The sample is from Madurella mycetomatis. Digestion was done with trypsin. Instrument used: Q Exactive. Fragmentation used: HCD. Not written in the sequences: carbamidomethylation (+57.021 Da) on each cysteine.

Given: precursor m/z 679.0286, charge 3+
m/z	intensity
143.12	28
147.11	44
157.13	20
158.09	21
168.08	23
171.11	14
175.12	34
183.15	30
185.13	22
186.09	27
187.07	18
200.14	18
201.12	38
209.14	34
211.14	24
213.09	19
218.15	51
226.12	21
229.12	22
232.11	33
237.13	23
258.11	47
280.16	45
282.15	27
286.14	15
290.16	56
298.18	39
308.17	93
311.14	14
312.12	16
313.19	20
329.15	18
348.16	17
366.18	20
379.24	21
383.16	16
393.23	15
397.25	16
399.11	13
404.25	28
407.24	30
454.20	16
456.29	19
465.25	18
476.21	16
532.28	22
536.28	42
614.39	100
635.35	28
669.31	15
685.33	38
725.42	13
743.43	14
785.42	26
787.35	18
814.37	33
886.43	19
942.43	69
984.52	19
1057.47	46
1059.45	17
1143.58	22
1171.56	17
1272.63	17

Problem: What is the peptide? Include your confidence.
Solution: GIHVEVKEGDDLEPLSVAK (99%)

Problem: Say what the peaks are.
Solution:
- 143.12: a2
- 147.11: y1
- 171.11: b2
- 200.14: y2-18
- 201.12: y2-17
- 218.15: y2
- 280.16: PLS-18 internal
- 290.16: b3-18
- 298.18: PLS internal
- 308.17: b3
- 366.18: HVE internal
- 397.25: PLSV internal
- 404.25: y4
- 407.24: b4
- 465.25: HVEV internal
- 536.28: b5
- 614.39: y6
- 635.35: b6
- 725.42: y7-18
- 743.43: y7
- 1143.58: y11
- 1272.63: y12
Looks chimeric with: QGIDGAEYEFAR/2 at m/z 678.32, with y1 175.12, b2 186.09, y3 393.23, y5 685.33, y6 814.37, y8 942.43